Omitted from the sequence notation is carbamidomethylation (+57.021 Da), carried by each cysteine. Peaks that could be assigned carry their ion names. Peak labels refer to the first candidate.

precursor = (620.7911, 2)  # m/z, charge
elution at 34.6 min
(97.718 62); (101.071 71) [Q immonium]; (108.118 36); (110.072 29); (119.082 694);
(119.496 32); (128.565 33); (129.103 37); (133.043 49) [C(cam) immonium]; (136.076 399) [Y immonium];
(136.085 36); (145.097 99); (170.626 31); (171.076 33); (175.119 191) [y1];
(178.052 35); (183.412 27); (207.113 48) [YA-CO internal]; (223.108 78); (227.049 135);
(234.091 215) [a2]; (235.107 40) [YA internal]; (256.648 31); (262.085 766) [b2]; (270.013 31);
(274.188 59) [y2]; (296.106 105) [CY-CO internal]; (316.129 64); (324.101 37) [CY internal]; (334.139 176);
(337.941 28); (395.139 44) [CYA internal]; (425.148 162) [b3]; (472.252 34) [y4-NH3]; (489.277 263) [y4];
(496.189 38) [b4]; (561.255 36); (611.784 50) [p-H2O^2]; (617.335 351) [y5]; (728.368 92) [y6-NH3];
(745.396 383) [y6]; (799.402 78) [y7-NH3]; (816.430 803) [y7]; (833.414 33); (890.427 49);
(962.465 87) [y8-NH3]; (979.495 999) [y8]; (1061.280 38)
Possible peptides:
1. TCYAQQSQVR, secure
Elemental formula: C50H81N17O18S
Theoretical neutral mass: 1239.5666 Da
Precursor mass error: +0.8 ppm
Intensity explained: 74%
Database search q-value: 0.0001

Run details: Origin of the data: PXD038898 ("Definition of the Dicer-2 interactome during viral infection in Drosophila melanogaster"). Organism(s): Drosophila melanogaster. Sample conditions: material: whole adult flies; extract: anti-GFP immunoprecipitate. Protease used: trypsin. Note that the instrument was Q Exactive.